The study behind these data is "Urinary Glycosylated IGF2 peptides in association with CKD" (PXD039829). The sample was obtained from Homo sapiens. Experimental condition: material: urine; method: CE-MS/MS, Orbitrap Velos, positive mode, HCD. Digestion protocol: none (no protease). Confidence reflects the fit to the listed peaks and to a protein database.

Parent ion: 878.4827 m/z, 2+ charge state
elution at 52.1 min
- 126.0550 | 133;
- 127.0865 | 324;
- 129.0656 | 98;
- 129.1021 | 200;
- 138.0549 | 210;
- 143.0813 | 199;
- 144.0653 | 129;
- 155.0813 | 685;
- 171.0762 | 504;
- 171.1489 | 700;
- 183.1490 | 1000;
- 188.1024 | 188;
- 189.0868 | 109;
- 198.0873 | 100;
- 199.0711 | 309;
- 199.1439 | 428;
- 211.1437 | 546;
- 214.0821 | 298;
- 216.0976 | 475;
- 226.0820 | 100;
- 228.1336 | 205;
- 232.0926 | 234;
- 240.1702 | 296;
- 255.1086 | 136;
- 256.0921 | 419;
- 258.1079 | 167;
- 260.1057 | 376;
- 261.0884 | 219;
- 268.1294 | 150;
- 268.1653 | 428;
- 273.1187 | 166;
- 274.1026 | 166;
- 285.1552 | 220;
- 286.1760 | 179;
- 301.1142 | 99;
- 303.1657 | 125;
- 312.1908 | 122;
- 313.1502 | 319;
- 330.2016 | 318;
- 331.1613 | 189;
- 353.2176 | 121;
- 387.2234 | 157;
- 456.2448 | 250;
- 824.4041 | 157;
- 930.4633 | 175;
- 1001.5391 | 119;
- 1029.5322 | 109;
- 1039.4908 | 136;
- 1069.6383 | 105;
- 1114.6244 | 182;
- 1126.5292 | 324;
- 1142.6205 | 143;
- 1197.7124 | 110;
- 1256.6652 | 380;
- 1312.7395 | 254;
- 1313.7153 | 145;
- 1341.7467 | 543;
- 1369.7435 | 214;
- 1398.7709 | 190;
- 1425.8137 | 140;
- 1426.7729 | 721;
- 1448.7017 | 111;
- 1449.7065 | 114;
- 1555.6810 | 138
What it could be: {"SGSVIDQSRVLNLGPIT": "99%"}
Modified residues: none; Elemental formula: C75H130N22O26; Calculated monoisotopic mass: 1754.9527 Da; Share of listed intensity explained: 37%; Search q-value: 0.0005; From protein: Uromodulin (UMOD, P07911); Protein's organism: Homo sapiens; Order taken from the database: S1-S3, S8-R9, P15-T17
Fragment annotation: 214.0821 [b3-H2O]; 232.0926 [b3]; 268.1653 [int LGP]; 285.1552 [int NLG]; 303.1657 [a4]; 312.1908 [y3-H2O]; 313.1502 [b4-H2O]; 330.2016 [y3]; 331.1613 [b4]; 387.2234 [y4]; 456.2448 [int VIDQ]; 930.4633 [b9]; 1001.5391 [a10]; 1029.5322 [b10]; 1069.6383 [y10]; 1114.6244 [a11]; 1142.6205 [b11]; 1197.7124 [y11]; 1256.6652 [b12]; 1312.7395 [y12]; 1341.7467 [a13]; 1369.7435 [b13]; 1398.7709 [a14]; 1425.8137 [y13]; 1426.7729 [b14]